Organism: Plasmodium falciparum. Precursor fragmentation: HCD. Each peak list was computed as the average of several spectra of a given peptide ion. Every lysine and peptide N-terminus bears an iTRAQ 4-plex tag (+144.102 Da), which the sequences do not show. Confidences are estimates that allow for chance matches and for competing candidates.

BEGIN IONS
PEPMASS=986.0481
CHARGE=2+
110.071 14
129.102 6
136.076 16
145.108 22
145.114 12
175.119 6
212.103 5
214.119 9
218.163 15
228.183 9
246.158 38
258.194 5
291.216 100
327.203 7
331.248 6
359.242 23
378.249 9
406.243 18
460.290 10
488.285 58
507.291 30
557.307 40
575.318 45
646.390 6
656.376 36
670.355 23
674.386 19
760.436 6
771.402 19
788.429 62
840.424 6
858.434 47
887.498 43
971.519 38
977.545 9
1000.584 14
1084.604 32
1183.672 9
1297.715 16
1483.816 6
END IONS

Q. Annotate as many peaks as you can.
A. 136.076 imm(Y), 145.108 cleaved tag, 214.119 internal-VN, 218.163 a1, 246.158 b1, 291.216 y1, 327.203 internal-NVI, 331.248 a2, 359.242 b2, 406.243 y2, 460.290 a3, 488.285 b3, 507.291 y3, 557.307 b4-H2O, 575.318 b4, 646.390 a5, 656.376 b5-H2O, 670.355 y4, 674.386 b5, 760.436 a6, 771.402 y5, 788.429 b6, 840.424 y6-H2O, 858.434 y6, 887.498 b7, 971.519 y7, 977.545 precursor-NH3²⁺, 1000.584 b8, 1084.604 y8, 1183.672 y9, 1297.715 y10, 1483.816 y12

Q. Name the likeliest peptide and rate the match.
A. TIESVNVIISTYTDK (secure)